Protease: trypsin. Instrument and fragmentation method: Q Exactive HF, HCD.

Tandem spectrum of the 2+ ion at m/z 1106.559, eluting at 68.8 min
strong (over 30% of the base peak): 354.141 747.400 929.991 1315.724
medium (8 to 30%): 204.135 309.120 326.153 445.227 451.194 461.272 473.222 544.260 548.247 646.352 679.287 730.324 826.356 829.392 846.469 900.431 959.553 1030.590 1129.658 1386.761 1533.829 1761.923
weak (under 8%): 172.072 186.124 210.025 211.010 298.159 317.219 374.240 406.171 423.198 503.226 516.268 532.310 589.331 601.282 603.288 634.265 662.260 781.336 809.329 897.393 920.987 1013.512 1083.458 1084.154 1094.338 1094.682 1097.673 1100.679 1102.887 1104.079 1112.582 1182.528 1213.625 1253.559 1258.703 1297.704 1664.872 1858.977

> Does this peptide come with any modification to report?
Affirmative: cyclisation to pyroglutamate on the N-terminus.

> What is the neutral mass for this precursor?
The value is 2211.103 Da, the product of (m/z − 1.00728) and 2.

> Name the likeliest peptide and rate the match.
[Gln->pyro-Glu]-QAGNPPMFAGEVALVTGGASGIGK
Probability correct: 0.99
Other possibilities: n/a

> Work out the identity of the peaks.
m/z 172.072: internal-GN
m/z 186.124: y2-H2O+
m/z 204.135: y2+
m/z 317.219: y3+
m/z 326.153: internal-PPM
m/z 354.141: b4+
m/z 374.240: y4+
m/z 423.198: a5+
m/z 451.194: b5+
m/z 461.272: y5+
m/z 473.222: internal-PPMF
m/z 532.310: y6+
m/z 544.260: internal-PPMFA
m/z 548.247: b6+
m/z 589.331: y7+
m/z 601.282: internal-PPMFAG
m/z 646.352: y8+
m/z 662.260: b7-NH3+
m/z 679.287: b7+
m/z 747.400: y9+
m/z 809.329: b8-NH3+
m/z 826.356: b8+
m/z 846.469: y10+
m/z 897.393: b9+
m/z 920.987: y20-H2O++
m/z 929.991: y20++
m/z 959.553: y11+
m/z 1030.590: y12+
m/z 1083.458: b11+
m/z 1129.658: y13+
m/z 1182.528: b12+
m/z 1253.559: b13+
m/z 1258.703: y14+
m/z 1297.704: y15-H2O+
m/z 1315.724: y15+
m/z 1386.761: y16+
m/z 1533.829: y17+
m/z 1664.872: y18+
m/z 1761.923: y19+
m/z 1858.977: y20+

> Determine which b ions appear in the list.
b4, b5, b6, b7, b8, b9, b11, b12 and b13.

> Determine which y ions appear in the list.
y2, y3, y4, y5, y6, y7, y8, y9, y10, y11, y12, y13, y14, y15, y16, y17, y18, y19 and y20.

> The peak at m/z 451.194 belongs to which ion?
You are looking at b5+ at m/z 451.194, which corresponds to the first 5 residues (QAGNP), charge 1+.

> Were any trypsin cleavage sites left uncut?
Count: 0.